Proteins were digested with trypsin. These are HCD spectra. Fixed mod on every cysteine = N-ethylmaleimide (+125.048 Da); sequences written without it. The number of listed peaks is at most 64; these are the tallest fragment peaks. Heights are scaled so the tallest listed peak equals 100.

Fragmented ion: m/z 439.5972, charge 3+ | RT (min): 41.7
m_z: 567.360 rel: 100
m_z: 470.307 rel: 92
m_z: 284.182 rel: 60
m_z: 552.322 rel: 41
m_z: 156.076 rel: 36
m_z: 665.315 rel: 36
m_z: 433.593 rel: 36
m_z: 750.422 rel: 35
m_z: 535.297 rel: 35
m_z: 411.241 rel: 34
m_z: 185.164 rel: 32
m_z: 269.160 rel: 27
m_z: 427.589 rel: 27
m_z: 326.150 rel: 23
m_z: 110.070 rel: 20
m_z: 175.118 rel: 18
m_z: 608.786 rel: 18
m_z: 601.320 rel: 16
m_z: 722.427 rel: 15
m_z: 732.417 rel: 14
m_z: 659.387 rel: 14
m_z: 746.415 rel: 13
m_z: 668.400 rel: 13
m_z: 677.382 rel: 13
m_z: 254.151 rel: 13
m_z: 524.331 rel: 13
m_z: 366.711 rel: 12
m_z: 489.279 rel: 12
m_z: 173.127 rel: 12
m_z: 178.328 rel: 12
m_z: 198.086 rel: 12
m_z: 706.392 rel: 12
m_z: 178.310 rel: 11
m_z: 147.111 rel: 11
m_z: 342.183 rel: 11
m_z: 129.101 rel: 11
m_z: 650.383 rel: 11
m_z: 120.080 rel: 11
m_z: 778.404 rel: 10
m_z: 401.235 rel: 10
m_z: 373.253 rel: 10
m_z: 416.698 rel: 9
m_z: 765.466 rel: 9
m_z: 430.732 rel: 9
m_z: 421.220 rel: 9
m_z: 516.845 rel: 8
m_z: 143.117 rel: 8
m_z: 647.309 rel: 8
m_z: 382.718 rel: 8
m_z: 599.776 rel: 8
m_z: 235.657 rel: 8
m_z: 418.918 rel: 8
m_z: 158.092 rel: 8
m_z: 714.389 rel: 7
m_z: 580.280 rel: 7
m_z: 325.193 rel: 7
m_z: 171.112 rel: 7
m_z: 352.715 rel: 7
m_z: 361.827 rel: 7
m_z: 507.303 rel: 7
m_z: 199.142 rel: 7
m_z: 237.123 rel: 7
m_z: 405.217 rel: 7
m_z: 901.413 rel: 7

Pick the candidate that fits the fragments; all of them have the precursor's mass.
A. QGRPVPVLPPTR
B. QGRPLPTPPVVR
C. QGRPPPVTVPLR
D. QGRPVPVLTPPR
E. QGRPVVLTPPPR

B, QGRPLPTPPVVR.

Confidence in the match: 0.99
Labelled peaks: 567.360 -> y5, 470.307 -> y4, 284.182 -> y5^2, 552.322 -> b5, 433.593 -> precursor-H2O^3, 750.422 -> b7, 535.297 -> b5-NH3, 175.118 -> y1, 722.427 -> a7, 732.417 -> b7-H2O, 668.400 -> y6, 524.331 -> a5, 366.711 -> b7-H2O^2, 342.183 -> b3, 373.253 -> y3, 765.466 -> y7, 235.657 -> y4^2, 158.092 -> a2, 325.193 -> b6^2, 199.142 -> internal-VV